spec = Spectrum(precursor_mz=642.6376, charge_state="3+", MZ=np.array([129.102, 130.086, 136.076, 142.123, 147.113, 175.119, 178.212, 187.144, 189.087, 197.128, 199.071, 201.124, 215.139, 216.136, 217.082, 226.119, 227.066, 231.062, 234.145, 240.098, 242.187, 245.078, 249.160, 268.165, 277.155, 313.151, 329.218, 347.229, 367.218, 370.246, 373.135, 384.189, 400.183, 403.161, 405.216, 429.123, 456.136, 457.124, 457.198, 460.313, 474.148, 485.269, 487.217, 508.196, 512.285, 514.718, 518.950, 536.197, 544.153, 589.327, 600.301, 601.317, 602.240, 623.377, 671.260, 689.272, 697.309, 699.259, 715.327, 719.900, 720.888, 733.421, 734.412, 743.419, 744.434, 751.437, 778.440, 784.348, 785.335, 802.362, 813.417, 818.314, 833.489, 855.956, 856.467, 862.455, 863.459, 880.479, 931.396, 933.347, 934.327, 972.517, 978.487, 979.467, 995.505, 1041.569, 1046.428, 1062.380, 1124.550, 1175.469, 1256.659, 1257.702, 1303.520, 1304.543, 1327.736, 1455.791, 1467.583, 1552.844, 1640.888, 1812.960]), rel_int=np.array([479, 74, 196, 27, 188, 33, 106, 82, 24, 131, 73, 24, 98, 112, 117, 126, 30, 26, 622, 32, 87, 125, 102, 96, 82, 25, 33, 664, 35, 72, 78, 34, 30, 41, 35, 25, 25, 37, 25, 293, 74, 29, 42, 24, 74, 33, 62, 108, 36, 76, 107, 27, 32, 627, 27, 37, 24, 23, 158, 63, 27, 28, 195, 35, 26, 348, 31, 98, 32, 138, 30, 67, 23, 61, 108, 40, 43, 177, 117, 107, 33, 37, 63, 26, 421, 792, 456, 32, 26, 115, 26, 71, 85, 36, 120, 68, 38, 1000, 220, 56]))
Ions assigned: y3 = 347.229, y5 = 623.377, y2 = 234.145, y1-H2O = 129.102, b9 = 1046.428, y8 = 995.505, y6 = 751.437, y4 = 460.313, Imm-Y = 136.076, y6-NH3 = 734.412, y1 = 147.113, y7 = 880.479, b6 = 715.327, b7 = 802.362, int. ED = 245.078, b8 = 931.396, int. SE = 217.082, b10 = 1175.469, y2-H2O = 216.136, int. DEQY = 536.197, b5 = 600.301, int. YI-CO = 249.160, b7-H2O = 784.348, b2 = 242.187, b11 = 1303.520, int. YI = 277.155, int. DEQ = 373.135, y1-NH3 = 130.086, int. QDDD = 474.148, int. SE-H2O = 199.071, b3 = 370.246, y8-NH3 = 978.487, y7-NH3 = 863.459, int. KQDD = 487.217, int. QYI = 405.216, y6-H2O 2+ = 367.218, y3-H2O = 329.218, b7-NH3 = 785.335, int. ED-H2O = 227.066, b4 = 485.269, y6-H2O = 733.421, y9 = 1124.550, int. DD = 231.062, b8-H2O 2+ = 457.198, int. LS = 201.124, b6-H2O = 697.309, int. SE-CO = 189.087
Possible peptides:
1) IKQDDDSEDEQYILSK - 99%
Modifications: none
Elemental formula: C81H128N20O34
Error: +0.4 ppm
Explained intensity: 61%
Bonds covered: 14 of 15
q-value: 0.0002
Organism: Trichoplusia ni
Order taken from the database: I1-K2

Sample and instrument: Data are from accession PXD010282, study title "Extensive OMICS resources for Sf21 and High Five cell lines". Species in the dataset: Spodoptera frugiperda and Trichoplusia ni. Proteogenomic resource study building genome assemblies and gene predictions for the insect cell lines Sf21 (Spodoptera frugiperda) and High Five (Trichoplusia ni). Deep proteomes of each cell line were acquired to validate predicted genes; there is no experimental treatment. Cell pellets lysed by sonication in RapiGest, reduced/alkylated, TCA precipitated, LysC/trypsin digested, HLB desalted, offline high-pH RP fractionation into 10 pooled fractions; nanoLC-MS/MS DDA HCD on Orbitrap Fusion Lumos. Experimental condition: strain: High Five; material: cells; extract: tryptic peptides, high pH reversed-phase prefractionated; method: MaxQuant Andromeda peak list, HCD FTMS. Protein digestion was performed with trypsin. Charge deconvolution was applied to those fragments whose charge was readable.